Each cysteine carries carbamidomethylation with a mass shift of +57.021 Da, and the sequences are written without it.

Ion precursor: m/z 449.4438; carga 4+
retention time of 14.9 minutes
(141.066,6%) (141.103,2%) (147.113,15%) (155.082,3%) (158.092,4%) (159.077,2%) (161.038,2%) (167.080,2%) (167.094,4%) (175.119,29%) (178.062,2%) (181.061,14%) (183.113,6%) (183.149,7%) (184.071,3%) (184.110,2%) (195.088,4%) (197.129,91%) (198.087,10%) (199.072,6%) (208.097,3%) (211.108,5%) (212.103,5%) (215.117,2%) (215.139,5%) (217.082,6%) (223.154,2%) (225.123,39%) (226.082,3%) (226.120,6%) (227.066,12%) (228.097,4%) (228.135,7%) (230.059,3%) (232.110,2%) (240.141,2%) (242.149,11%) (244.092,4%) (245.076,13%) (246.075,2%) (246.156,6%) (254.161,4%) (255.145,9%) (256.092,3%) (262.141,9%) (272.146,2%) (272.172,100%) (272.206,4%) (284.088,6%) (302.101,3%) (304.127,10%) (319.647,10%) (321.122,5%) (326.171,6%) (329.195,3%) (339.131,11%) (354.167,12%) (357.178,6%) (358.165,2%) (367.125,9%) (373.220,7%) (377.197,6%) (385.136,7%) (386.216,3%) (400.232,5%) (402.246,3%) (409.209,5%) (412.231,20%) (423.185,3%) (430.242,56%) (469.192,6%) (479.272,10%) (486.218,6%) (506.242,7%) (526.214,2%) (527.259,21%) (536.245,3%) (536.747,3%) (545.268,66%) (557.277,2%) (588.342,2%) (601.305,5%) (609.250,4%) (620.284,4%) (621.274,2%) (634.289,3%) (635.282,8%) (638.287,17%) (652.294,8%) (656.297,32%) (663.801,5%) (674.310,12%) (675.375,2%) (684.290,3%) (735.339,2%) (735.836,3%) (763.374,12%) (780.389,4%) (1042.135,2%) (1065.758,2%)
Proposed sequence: CNGHASECVKNEFDK [90%]
Modifications: only the fixed ones
Theoretical neutral mass: 1793.7461 Da
Mass error: -0.0 ppm
Share of listed intensity explained: 5%
Bond coverage: 6 of 14
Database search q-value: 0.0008
Protein: Laminin subunit gamma-1 (LAMC1, F1MD77)
Organism: Bos taurus
Fragment ions: 147.113 is y1, 262.141 is y2, 409.209 is y3, 652.294 is y5, 780.389 is y6, 663.801 is y11^2+, 634.289 is y5-18, 226.082 is b4-18^2+

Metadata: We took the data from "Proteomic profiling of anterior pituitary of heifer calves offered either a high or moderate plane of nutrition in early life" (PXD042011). Species of origin: Bos taurus. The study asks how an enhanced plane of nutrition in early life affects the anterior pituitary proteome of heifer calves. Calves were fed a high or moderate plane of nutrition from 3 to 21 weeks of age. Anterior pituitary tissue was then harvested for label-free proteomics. Experimental condition: material: anterior pituitary; time: 21 weeks of age. The sample was digested using trypsin. Precursors were fragmented using HCD; instrument: Q Exactive HF.